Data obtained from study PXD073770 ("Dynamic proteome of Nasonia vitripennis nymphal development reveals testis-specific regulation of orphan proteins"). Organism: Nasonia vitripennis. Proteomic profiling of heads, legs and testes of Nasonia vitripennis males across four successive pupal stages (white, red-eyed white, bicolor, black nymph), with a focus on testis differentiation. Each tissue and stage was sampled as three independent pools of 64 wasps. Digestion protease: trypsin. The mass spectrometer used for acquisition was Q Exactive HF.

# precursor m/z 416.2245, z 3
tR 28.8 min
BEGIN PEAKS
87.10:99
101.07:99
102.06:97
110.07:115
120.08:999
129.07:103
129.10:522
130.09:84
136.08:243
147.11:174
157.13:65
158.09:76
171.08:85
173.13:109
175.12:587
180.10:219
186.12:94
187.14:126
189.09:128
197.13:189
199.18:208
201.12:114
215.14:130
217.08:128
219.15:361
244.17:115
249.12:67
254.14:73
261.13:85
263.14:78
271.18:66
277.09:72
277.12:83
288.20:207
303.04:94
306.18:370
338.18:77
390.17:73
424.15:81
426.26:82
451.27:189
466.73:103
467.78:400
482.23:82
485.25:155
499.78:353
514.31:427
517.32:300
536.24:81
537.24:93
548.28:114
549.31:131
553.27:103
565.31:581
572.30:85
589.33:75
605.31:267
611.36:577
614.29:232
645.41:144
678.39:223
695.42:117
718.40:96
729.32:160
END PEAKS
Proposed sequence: LM[+15.9949]EFVPPNKR
Est. probability: 0.99
Chemical formula: C56H91N15O15S; Theoretical neutral mass: 1245.6540 Da; Precursor error: -1.8 ppm; Intensity explained: 32%; Taxon: Nasonia vitripennis; Neutral mass: 1245.652 Da
Fragment matches:
mz,ion
120.08,imm(F)
175.12,y1
611.36,y5
514.31,y4
306.18,y5²⁺
197.13,b2-CH4SO
102.06,imm(E)
537.24,b4
261.13,b2
572.30,b5-CH4SO
424.15,internal-M[+15.9949]EF
158.09,y1-NH3
390.17,b3